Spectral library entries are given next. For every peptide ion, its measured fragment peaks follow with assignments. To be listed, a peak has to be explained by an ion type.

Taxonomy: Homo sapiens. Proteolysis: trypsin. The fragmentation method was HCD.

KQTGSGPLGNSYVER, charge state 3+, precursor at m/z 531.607
pic 136.076 / 135 "imm(Y)"
pic 172.071 / 58 "internal GN"
pic 175.119 / 205 "y1"
pic 304.161 / 127 "y2"
pic 328.671 / 79 "b7²⁺"
pic 403.230 / 344 "y3"
pic 541.273 / 130 "b6-H2O"
pic 559.283 / 1000 "b6"
pic 566.293 / 352 "y4"
pic 653.325 / 375 "y5"
pic 750.340 / 80 "y6-NH3"
pic 767.369 / 260 "y6"
pic 769.420 / 128 "b8"
pic 806.380 / 92 "y7-H2O"
pic 807.363 / 365 "y7-NH3"
pic 824.389 / 657 "y7"
pic 826.435 / 134 "b9"
pic 920.450 / 82 "y8-NH3"
pic 937.474 / 122 "y8"
ID confidence: 0.99

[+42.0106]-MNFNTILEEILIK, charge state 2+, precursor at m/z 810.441
pic 120.081 / 601 "imm(F)"
pic 129.103 / 384 "y1-H2O"
pic 146.064 / 518 "a1"
pic 147.113 / 531 "y1"
pic 174.059 / 815 "b1"
pic 234.124 / 415 "internal NF-CO"
pic 260.198 / 400 "y2"
pic 262.119 / 171 "internal NF"
pic 288.102 / 1000 "b2"
pic 373.282 / 369 "y3"
pic 376.163 / 110 "internal NFN"
pic 407.173 / 99 "a3"
pic 485.261 / 154 "internal ILEE"
pic 632.251 / 597 "b5-H2O"
pic 650.258 / 151 "b5"
pic 744.451 / 199 "y6"
pic 745.339 / 136 "b6-H2O"
pic 857.532 / 727 "y7"
pic 970.616 / 140 "y8"
pic 1071.664 / 318 "y9"
pic 1168.687 / 141 "y10-NH3"
pic 1185.716 / 210 "y10"
ID confidence: 0.99